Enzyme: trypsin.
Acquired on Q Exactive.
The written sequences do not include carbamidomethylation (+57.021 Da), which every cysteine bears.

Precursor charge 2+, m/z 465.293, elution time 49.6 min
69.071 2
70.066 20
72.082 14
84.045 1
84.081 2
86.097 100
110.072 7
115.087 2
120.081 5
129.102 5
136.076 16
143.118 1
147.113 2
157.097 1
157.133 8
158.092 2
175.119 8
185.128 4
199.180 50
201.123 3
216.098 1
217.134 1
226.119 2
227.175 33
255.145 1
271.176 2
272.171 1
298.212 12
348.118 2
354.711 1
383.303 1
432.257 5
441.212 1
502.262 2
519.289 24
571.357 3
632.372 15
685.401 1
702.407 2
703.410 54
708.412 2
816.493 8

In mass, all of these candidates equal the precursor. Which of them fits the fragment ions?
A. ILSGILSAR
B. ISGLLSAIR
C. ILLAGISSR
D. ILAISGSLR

Candidate D. Series b and y, matched ions: 4 for A, 3 for B, 5 for C and 8 for D.

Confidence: 0.99
Fragment assignments: 86.10 [imm. L/I] | 157.13 [int. LA-CO] | 158.09 [y1-NH3] | 175.12 [y1] | 185.13 [int. LA] | 199.18 [a2] | 201.12 [int. IS] | 227.18 [b2] | 271.18 [y2-NH3] | 298.21 [b3] | 432.26 [y4] | 502.26 [y5-NH3] | 519.29 [y5] | 632.37 [y6] | 685.40 [y7-H2O] | 703.41 [y7] | 816.49 [y8]